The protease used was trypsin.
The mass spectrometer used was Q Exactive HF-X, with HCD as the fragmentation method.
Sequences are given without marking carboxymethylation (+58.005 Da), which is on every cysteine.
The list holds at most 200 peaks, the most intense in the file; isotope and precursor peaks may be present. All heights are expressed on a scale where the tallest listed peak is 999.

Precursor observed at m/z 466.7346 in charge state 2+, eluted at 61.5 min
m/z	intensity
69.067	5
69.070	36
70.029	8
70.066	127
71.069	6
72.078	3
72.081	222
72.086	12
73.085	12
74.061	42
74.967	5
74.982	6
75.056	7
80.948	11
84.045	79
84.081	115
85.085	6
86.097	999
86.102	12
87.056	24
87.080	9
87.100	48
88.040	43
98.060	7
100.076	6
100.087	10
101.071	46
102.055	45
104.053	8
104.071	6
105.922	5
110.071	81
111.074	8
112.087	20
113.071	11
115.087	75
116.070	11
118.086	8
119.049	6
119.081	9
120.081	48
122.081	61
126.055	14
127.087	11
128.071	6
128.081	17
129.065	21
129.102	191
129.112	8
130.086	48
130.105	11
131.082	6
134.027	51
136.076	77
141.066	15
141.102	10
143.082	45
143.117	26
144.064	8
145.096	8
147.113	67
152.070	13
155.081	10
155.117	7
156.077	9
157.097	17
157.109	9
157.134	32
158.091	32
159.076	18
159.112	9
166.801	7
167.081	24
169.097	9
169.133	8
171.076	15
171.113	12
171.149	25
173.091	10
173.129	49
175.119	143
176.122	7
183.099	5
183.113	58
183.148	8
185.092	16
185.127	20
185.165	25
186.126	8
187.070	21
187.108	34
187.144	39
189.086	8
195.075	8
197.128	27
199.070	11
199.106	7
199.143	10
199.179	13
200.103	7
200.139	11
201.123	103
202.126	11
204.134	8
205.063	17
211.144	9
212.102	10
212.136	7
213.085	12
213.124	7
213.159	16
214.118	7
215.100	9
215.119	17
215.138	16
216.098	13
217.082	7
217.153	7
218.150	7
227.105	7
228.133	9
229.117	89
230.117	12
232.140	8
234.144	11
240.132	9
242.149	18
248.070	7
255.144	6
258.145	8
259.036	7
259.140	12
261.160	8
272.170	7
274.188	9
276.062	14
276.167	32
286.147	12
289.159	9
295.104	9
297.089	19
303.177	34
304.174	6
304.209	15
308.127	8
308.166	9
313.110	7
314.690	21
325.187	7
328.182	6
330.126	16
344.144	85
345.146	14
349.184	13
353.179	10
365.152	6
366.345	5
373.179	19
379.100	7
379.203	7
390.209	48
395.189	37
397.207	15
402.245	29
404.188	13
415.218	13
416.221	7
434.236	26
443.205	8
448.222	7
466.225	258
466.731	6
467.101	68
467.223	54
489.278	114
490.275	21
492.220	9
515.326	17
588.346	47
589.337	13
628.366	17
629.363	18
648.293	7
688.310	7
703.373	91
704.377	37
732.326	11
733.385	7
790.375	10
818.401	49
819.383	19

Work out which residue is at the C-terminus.
The residue is arginine (R).

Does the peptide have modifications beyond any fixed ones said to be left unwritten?
No.

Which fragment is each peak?
175.119  y1
303.177  y2
402.245  y3
515.326  y4
629.363  y5
790.375  y6
143.082  b2
157.109  y1-H2O
158.091  y1-NH3
286.147  y2-NH3
115.087  a2
466.731  p²⁺
72.081  Imm-V
84.045  Imm-Q-NH3
86.097  Imm-L/I
87.056  Imm-N
101.071  Imm-Q
112.087  Imm-R-NH3
129.112  Imm-R
73.085  Imm-V+i
176.122  y1+i

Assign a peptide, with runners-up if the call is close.
  AACNLVQR: 0.99
Another precursor seems to contribute: IDDVVNTR (2+), giving b2 229.117, y2 276.167, b3 344.144, y3 390.209, y4 489.278, y5 588.346, y6 703.373, y7 818.401